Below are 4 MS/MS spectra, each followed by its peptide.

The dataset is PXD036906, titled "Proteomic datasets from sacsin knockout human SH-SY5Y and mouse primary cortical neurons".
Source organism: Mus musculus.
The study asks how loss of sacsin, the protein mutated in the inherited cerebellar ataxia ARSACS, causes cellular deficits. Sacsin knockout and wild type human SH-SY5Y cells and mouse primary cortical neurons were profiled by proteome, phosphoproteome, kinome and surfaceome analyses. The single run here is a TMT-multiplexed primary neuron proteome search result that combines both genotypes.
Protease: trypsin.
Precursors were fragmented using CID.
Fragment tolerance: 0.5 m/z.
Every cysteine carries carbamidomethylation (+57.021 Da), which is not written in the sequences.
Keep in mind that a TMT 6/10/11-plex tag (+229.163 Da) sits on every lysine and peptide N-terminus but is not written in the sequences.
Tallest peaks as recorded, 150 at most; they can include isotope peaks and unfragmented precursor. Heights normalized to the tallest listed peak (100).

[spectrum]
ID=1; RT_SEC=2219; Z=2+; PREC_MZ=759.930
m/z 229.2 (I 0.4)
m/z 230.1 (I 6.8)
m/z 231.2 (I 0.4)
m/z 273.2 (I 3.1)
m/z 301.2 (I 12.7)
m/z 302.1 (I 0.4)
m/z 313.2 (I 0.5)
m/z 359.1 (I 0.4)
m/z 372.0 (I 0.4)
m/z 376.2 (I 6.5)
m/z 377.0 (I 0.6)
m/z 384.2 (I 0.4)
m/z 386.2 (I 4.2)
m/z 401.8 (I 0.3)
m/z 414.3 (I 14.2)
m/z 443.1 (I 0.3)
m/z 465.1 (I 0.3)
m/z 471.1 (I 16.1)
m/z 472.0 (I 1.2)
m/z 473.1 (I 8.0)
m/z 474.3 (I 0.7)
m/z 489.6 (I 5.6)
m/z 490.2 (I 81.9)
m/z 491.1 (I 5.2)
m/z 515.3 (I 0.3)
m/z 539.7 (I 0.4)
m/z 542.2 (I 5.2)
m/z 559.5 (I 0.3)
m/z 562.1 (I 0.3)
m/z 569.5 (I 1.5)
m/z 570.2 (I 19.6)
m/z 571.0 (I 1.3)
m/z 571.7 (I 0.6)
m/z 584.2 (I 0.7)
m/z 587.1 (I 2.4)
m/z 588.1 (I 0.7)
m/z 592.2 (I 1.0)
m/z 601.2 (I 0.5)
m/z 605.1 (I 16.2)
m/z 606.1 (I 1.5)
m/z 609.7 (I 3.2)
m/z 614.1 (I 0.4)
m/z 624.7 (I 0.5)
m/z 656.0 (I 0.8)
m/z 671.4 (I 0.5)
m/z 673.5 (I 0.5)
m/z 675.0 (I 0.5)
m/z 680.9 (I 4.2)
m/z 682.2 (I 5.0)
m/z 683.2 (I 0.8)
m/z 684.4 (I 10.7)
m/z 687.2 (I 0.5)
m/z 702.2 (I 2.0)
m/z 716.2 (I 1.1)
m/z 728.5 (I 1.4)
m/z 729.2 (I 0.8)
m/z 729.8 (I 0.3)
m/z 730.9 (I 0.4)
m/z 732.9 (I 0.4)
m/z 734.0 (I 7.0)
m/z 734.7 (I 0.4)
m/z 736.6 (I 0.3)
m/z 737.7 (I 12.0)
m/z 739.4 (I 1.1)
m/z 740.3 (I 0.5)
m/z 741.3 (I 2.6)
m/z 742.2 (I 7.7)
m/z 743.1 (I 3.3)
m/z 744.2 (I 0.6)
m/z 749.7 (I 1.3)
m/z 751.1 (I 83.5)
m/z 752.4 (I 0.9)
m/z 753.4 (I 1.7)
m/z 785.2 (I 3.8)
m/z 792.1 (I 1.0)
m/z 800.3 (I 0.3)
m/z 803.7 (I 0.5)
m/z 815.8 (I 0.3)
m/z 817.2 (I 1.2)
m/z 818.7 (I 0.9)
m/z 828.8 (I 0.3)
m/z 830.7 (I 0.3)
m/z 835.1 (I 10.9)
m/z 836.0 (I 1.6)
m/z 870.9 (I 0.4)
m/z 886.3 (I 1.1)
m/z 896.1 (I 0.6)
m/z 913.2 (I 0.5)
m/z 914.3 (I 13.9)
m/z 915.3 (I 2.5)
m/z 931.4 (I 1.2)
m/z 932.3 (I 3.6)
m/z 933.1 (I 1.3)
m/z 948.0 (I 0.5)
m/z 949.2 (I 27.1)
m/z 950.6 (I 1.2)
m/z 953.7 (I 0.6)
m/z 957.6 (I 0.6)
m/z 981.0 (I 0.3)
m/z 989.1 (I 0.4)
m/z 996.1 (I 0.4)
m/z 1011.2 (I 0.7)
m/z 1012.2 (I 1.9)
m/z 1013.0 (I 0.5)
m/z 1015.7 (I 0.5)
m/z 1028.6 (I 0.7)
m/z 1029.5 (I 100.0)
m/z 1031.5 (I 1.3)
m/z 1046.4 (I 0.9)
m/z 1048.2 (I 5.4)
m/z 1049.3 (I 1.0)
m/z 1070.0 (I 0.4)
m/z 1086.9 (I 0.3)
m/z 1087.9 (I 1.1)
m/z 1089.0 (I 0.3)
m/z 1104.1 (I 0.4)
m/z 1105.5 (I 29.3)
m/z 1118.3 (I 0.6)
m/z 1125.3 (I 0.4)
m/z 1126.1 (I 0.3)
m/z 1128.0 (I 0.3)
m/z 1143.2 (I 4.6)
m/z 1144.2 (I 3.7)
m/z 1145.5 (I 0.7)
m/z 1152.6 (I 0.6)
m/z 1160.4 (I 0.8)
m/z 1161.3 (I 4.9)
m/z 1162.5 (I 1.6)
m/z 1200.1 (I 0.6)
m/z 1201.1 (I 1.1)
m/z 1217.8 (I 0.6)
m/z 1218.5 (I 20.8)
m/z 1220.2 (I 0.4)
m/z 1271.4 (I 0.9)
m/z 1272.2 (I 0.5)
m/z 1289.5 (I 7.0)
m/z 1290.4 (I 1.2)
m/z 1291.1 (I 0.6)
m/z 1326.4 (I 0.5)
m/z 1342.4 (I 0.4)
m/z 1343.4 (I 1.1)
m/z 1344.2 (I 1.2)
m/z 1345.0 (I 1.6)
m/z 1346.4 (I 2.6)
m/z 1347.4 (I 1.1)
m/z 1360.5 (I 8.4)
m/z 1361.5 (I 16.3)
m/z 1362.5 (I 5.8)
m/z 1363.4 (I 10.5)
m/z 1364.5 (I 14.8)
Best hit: ALGVNTEDNK, confident, 99%
Peak assignments: 273.2 a1 | 301.2 b1 | 376.2 y1 | 377.0 y1 isotope | 386.2 a2 | 414.3 b2 | 471.1 b3 | 472.0 b3 isotope | 473.1 y2-NH3 | 474.3 y2-NH3 isotope | 490.2 y2 | 491.1 y2 isotope | 542.2 a4 | 570.2 b4 | 571.0 b4 isotope | 587.1 y3-H2O | 588.1 y3-H2O isotope | 605.1 y3 | 606.1 y3 isotope | 609.7 y9 2+ | 684.4 b5 | 751.1 precursor-H2O 2+ | 785.2 b6 | 835.1 y5 | 836.0 y5 isotope | 914.3 b7 | 915.3 b7 isotope | 932.3 y6-NH3 | 949.2 y6 | 1029.5 b8 | 1105.5 y8 | 1218.5 y9

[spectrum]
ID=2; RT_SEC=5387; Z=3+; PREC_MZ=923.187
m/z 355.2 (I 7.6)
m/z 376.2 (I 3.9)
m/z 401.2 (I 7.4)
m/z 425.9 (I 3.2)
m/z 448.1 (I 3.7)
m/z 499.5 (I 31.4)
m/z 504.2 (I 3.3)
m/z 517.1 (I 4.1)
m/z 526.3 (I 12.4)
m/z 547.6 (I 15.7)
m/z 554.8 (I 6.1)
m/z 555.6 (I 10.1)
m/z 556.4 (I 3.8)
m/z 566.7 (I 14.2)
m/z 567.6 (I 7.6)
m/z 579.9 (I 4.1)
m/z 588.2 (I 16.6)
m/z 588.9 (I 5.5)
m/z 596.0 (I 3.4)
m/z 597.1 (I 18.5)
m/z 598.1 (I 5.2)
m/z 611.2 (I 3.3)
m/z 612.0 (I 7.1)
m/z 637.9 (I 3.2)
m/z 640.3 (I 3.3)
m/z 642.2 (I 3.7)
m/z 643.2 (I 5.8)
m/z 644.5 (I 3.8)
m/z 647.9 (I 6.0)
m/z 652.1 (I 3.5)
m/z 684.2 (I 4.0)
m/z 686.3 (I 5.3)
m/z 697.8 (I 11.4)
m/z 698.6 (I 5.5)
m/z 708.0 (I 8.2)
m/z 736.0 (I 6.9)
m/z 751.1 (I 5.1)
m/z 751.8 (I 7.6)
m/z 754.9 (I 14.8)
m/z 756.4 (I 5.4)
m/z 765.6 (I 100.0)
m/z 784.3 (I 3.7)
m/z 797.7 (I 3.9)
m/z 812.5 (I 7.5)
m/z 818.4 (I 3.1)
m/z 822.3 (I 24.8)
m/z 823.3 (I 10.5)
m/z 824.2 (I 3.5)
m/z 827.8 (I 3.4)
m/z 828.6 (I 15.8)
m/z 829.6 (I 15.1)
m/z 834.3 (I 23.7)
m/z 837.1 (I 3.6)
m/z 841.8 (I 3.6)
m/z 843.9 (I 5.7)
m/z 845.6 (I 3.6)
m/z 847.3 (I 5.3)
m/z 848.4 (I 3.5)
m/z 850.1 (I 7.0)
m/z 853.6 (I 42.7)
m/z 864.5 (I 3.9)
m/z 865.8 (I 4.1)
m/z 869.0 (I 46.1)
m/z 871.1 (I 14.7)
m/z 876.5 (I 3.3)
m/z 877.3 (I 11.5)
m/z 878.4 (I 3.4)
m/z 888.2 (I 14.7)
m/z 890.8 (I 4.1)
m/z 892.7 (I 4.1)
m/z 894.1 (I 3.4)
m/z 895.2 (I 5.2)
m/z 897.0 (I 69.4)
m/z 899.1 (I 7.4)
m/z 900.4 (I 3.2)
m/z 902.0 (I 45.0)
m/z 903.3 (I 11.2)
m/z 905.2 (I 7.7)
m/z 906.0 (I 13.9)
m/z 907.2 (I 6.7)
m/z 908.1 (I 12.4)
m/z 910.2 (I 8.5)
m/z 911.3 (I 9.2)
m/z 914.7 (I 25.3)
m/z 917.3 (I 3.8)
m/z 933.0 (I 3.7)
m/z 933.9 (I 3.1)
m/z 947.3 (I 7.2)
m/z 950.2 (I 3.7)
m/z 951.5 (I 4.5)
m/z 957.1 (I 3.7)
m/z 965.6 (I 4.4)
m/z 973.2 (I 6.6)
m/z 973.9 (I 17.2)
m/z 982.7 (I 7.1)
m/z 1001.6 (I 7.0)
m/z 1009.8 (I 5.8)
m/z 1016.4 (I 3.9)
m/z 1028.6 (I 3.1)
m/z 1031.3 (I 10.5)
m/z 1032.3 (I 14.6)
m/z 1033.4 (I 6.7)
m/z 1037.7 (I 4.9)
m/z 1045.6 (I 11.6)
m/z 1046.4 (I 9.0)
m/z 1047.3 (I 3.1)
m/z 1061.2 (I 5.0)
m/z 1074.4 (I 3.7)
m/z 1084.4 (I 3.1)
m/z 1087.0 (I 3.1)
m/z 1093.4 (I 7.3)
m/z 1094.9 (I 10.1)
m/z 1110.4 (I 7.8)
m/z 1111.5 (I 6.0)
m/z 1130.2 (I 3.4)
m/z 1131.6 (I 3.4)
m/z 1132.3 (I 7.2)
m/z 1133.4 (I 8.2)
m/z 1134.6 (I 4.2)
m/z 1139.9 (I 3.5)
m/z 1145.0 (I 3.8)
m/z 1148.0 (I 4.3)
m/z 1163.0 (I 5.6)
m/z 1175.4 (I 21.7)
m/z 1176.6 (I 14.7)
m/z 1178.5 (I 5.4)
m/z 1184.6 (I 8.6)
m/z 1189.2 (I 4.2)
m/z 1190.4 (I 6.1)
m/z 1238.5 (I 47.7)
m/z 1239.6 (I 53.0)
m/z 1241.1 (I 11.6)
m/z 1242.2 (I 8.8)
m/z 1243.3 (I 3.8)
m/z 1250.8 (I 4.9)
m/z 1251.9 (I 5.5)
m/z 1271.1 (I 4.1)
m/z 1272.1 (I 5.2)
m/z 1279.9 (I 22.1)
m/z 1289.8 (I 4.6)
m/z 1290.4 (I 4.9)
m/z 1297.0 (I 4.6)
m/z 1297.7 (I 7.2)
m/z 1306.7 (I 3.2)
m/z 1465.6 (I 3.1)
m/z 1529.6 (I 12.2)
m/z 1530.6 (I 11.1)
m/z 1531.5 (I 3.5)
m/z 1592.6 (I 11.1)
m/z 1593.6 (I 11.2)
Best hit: APQPLNFLQPEQPQQPQPVLIR, probable, 90%
Peak assignments: 401.2 y3 | 526.3 b3 | 588.2 y10 2+ | 597.1 y5 | 598.1 y5 isotope | 765.6 y13 2+ | 822.3 y7 | 823.3 y7 isotope | 973.9 b15 2+ | 1110.4 b8 | 1111.5 b8 isotope | 1175.4 y10 | 1184.6 b19 2+ | 1238.5 b9 | 1529.6 y13 | 1530.6 y13 isotope | 1592.6 b12 | 1593.6 b12 isotope

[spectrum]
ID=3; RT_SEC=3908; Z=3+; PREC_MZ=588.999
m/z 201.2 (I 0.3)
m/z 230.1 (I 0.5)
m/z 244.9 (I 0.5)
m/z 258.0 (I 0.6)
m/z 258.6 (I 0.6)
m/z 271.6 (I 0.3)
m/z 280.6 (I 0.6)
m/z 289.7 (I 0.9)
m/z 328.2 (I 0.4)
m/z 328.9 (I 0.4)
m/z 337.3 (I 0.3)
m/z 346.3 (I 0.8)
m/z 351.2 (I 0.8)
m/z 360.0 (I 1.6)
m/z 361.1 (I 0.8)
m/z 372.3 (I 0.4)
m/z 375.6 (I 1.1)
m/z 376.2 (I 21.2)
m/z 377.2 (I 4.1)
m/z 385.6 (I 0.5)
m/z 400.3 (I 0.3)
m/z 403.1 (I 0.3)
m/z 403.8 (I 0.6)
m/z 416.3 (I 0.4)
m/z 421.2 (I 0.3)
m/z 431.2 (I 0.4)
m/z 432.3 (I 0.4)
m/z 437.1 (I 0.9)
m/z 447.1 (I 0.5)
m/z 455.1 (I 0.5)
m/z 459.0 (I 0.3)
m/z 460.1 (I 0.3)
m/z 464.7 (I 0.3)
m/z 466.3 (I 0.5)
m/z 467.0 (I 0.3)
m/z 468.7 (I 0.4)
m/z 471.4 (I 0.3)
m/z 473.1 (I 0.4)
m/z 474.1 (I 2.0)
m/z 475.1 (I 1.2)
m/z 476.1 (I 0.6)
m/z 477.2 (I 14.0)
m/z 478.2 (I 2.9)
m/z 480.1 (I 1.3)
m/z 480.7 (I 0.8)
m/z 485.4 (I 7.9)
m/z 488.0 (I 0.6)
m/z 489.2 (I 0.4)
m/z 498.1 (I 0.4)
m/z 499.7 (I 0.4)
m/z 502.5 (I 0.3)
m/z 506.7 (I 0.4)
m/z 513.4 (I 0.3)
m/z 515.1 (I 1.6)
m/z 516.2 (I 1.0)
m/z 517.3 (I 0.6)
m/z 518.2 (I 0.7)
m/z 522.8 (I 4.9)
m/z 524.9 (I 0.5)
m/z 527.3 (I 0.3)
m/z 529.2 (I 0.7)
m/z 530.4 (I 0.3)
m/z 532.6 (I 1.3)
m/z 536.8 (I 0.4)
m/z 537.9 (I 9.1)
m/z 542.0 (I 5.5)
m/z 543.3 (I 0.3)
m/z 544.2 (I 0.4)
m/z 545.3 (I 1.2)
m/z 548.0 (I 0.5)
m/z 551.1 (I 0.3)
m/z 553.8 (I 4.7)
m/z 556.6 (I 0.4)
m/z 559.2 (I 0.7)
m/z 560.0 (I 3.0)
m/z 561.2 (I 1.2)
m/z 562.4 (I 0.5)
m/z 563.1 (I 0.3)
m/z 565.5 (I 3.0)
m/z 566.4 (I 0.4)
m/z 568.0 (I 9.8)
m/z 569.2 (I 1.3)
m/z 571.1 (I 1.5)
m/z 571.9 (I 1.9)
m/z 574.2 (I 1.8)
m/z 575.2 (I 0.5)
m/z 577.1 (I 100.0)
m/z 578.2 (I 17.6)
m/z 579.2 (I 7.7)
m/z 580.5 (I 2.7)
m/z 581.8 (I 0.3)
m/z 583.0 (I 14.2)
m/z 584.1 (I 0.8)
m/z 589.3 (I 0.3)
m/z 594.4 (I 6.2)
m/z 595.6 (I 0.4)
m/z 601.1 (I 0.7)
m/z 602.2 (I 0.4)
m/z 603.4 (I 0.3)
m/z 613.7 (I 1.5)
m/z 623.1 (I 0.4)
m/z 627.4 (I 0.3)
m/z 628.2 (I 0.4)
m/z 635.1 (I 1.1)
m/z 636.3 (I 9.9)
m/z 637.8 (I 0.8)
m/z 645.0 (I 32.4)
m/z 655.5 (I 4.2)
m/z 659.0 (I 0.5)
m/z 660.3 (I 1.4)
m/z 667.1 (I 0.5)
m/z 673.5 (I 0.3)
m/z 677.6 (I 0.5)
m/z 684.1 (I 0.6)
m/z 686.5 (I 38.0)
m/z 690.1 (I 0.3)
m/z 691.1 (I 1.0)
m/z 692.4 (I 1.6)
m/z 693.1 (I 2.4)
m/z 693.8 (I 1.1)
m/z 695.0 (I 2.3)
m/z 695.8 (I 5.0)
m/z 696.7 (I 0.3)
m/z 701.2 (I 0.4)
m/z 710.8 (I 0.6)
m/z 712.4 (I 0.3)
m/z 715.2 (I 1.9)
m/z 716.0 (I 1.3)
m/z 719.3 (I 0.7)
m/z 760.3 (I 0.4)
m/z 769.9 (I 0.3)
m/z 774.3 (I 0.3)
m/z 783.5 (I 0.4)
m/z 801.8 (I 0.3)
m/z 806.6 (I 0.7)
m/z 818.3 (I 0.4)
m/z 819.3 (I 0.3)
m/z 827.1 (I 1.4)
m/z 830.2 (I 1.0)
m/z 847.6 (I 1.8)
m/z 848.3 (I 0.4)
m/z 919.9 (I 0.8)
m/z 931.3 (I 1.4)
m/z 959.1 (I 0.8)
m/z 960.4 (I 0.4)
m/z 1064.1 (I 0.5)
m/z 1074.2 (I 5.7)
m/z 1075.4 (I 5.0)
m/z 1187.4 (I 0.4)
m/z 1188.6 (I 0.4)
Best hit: MILQDEDITTK, confident, 99%
Peak assignments: 376.2 y1 | 377.2 y1 isotope | 474.1 b2 | 477.2 y2 | 478.2 y2 isotope | 537.9 b7 2+ | 583.0 precursor-H2O 3+ | 594.4 b8 2+ | 636.3 b9-H2O 2+ or b9-NH3 2+ | 645.0 b9 2+ | 686.5 b10-H2O 2+ | 1074.2 b7

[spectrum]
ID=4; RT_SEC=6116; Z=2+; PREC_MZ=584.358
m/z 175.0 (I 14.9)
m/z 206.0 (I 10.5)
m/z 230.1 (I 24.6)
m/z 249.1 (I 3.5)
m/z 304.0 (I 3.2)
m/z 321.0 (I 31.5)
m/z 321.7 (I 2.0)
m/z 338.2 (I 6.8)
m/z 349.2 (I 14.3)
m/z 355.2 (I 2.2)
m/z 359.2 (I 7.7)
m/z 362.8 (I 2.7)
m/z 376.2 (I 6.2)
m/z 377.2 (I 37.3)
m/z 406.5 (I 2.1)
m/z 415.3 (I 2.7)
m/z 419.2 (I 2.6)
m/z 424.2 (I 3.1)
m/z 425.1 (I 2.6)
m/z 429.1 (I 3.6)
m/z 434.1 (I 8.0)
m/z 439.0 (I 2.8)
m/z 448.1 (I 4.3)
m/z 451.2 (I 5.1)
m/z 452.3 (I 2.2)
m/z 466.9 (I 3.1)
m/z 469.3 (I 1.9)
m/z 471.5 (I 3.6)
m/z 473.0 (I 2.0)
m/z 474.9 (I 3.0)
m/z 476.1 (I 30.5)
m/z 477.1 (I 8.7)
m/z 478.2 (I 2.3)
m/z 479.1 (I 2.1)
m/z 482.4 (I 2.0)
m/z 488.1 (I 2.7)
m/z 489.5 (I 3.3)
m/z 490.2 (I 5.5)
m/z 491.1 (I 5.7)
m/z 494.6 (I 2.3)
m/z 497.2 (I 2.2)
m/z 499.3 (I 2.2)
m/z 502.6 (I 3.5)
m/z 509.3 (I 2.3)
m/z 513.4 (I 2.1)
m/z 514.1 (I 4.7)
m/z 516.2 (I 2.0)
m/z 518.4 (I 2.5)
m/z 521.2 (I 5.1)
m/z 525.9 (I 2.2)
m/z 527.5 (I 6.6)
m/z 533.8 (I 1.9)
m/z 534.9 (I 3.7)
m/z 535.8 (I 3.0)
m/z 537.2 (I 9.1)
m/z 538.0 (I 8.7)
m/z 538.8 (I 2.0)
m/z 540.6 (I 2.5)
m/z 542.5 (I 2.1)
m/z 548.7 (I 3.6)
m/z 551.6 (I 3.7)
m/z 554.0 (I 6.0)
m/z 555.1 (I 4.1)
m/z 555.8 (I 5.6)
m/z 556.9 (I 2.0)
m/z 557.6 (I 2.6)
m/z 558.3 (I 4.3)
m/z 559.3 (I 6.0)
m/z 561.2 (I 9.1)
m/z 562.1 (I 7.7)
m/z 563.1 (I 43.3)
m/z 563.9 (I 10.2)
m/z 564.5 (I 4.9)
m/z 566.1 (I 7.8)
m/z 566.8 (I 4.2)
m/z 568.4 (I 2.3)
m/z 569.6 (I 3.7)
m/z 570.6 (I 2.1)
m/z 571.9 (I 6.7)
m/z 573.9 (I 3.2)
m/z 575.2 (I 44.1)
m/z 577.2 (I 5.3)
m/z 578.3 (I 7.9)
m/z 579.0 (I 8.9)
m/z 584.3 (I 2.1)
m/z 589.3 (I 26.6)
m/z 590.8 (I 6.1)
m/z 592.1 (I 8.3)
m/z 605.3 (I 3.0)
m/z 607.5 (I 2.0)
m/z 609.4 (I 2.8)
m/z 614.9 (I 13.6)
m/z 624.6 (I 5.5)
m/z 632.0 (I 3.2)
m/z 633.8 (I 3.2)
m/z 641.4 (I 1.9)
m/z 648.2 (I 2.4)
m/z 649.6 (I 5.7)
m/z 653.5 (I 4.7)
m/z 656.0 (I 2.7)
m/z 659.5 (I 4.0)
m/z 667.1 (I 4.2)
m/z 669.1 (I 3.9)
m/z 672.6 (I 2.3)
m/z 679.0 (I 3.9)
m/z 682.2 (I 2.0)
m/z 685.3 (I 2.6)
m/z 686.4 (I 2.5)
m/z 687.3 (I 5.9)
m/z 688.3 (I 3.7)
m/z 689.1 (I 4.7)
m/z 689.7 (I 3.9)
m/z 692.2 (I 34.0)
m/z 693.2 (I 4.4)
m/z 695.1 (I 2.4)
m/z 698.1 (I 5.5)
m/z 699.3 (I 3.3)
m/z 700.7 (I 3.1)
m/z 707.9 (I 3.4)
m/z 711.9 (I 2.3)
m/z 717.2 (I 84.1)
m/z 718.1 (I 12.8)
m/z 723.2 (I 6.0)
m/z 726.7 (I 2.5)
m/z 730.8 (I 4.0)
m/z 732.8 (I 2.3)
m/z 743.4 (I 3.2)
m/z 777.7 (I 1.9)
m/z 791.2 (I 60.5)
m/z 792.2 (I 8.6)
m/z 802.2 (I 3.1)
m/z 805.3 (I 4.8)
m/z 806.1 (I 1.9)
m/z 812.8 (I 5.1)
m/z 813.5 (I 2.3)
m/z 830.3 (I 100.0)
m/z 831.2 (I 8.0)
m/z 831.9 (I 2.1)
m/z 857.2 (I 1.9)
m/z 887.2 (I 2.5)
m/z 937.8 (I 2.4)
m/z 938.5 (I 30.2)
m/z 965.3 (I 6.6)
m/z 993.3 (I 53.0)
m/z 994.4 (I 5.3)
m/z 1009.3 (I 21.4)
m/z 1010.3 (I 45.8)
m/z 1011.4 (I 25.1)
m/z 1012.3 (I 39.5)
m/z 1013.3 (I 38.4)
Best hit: FVLQIYR, confident, 99%
Peak assignments: 175.0 y1 | 349.2 a1 | 377.2 b1 | 434.1 y3-NH3 | 448.1 a2 | 451.2 y3 | 476.1 b2 | 477.1 b2 isotope | 561.2 a3 | 575.2 precursor-H2O 2+ | 579.0 y4 | 589.3 b3 | 692.2 y5 | 693.2 y5 isotope | 717.2 b4 | 718.1 b4 isotope | 791.2 y6 | 792.2 y6 isotope | 830.3 b5 | 831.2 b5 isotope | 993.3 b6 | 994.4 b6 isotope